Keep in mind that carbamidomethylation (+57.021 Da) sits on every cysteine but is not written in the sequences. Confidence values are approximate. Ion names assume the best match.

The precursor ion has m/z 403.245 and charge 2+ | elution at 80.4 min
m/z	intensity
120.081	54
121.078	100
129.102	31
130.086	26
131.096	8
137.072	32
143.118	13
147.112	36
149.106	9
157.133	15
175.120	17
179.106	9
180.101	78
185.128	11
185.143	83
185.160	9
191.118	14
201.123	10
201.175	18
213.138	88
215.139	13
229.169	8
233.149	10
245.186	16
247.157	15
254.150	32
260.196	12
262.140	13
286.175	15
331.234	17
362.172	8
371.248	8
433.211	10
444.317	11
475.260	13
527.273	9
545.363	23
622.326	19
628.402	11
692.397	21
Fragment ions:
* 147.112 = y1 +K
* 260.196 = y2 +I
* 331.234 = y3 +A
* 444.317 = y4 +I
* 545.363 = y5 +T
* 692.397 = y6 +M[+15.9949]
* 362.172 = b3 +LM[+15.9949]T
* 475.260 = b4 +I
* 129.102 = y1-H2O
* 130.086 = y1-NH3
* 628.402 = y6-CH4SO
* 371.248 = p-CH4SO²⁺
Assignment: LM[+15.9949]TIAIK (confident, 99%)
Monoisotopic mass: 804.4779 Da | Share of listed intensity explained: 23% | Backbone bonds with an ion: 6 of 6 | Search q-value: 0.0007 | Protein match: Small ribosomal subunit protein bS18c (rps18, Q6YXM4) | Protein's organism: Physcomitrium patens | Observed mass: 804.475 Da | Order not shown by the fragments: none

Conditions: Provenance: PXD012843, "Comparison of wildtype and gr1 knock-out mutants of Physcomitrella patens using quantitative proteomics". The specimen is from Physcomitrium patens. Conditions of this sample: material: protonema; treatment: high light; time: 1 h; mixed genotypes: wild type background (plastid roGFP2 sensor line) and gr1 knockout. The proteins were cleaved with trypsin. Instrument and fragmentation method: Q Exactive, HCD.